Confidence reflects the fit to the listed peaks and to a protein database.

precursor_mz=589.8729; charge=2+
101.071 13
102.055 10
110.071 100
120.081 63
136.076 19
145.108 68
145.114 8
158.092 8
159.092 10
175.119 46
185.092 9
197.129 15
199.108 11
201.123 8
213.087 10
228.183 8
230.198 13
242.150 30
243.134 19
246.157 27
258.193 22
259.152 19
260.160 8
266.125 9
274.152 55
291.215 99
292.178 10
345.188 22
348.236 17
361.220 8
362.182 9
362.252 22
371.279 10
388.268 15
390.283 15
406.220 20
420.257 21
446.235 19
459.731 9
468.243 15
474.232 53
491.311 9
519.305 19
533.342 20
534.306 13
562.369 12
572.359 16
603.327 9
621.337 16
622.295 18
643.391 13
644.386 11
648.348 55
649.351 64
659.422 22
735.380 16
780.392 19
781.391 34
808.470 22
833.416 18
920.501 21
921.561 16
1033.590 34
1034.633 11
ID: (itraq4)-IIFQLEK(itraq4) - high
Assigned peaks: 291.22 is y1, 420.26 is y2, 533.34 is y3, 808.47 is y5, 921.56 is y6, 258.19 is b1, 371.28 is b2, 643.39 is y4-H2O, 230.20 is a1, 101.07 is immonium Q, 102.06 is immonium E, 120.08 is immonium F, 145.11 is tag ion

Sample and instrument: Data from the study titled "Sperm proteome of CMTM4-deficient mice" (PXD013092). Material from Mus musculus was analysed. The sample: material: sperm; itraq mix: Cmtm4 knockout and wild type. The protein sample was treated with trypsin for digestion. Instrument of acquisition: Q Exactive.